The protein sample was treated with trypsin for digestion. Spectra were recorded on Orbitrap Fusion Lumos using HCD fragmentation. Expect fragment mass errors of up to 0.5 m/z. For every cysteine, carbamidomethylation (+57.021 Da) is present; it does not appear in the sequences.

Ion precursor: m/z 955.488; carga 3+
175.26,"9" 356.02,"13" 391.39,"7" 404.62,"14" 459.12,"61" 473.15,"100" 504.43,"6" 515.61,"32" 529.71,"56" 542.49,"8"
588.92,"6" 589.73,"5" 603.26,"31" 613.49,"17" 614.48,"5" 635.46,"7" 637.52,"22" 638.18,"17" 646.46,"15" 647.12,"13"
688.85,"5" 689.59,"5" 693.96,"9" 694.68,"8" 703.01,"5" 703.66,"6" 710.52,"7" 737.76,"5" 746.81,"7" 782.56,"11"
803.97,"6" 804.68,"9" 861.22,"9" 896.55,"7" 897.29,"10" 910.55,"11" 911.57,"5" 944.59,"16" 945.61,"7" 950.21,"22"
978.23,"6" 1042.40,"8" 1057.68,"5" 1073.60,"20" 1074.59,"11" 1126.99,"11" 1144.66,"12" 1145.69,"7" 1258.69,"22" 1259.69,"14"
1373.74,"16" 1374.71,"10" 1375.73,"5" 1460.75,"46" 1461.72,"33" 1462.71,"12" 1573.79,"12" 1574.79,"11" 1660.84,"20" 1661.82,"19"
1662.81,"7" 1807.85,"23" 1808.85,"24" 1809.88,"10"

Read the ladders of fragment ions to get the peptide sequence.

The uncharged mass of the precursor at m/z 955.488 (3+) is 2863.442 Da.

For the y series, read from the C-terminus and start from water plus a proton (19.018):
y1 175.26: +156.24 = R
y3 391.39: +216.13 = tentatively D + T, or E + S, order unknown
y4 504.43: +113.04 = L/I
y5 635.46: +131.03 = M
y6 782.56: +147.10 = F
y7 910.55: +127.99 = K/Q
y8 1073.60: +163.05 = Y
y9 1144.66: +71.06 = A
y10 1258.69: +114.03 = N
y11 1373.74: +115.05 = D
y12 1460.75: +87.01 = S
y13 1573.79: +113.04 = L/I
y14 1660.84: +87.05 = S
y15 1807.85: +147.01 = F
The whole peptide (MH+) lies 1056.60 above the last y ion, matching residues not identified by this step

For the b series, read from the N-terminus and start from a proton (1.007):
b? 542.49: +541.48 = residues not identified by this step
b? 613.49: +71.00 = A
b? 710.52: +97.03 = P
b? 944.59: +234.07 = tentatively A + Y, or F + S, or H + P, or M(+15.99) + S, order unknown
b? 1057.68: +113.09 = L/I

Together the steps give [gap 541.48]AP[gap 234.07]LFSLSDNAY(K/Q)FML[gap 216.13]R, with each open stretch written as its mass. L = Leu or Ile.

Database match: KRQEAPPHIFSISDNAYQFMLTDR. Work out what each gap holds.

KRQE accounts for the 541.48 gap (calc. 541.297).
PH accounts for the 234.07 gap (calc. 234.112).
TD accounts for the 216.13 gap (calc. 216.075).
The peptide's calculated mass is 2863.408 Da.

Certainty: fairly confident
Peak assignments: 175.26 y1, 391.39 y3, 504.43 y4, 635.46 y5, 782.56 y6, 910.55 y7, 1073.60 y8, 1144.66 y9, 1258.69 y10, 1373.74 y11, 1460.75 y12, 1573.79 y13, 1660.84 y14, 1807.85 y15, 1126.99 y19^2, 542.49 b4, 613.49 b5, 710.52 b6, 356.02 b6^2, 404.62 b7^2, 944.59 b8, 473.15 b8^2, 1057.68 b9, 529.71 b9^2, 603.26 b10^2, 646.46 b11^2, 703.01 b12^2, 746.81 b13^2, 803.97 b14^2, 861.22 b15^2, 896.55 b16^2, 978.23 b17^2, 1042.40 b18^2, 693.96 b12-H2O^2, 614.48 b5 isotope, 911.57 y7 isotope, 945.61 b8 isotope, 1074.59 y8 isotope, 1145.69 y9 isotope, 1259.69 y10 isotope, 1374.71 y11 isotope, 1461.72 y12 isotope, 1574.79 y13 isotope, 1661.82 y14 isotope, 1808.85 y15 isotope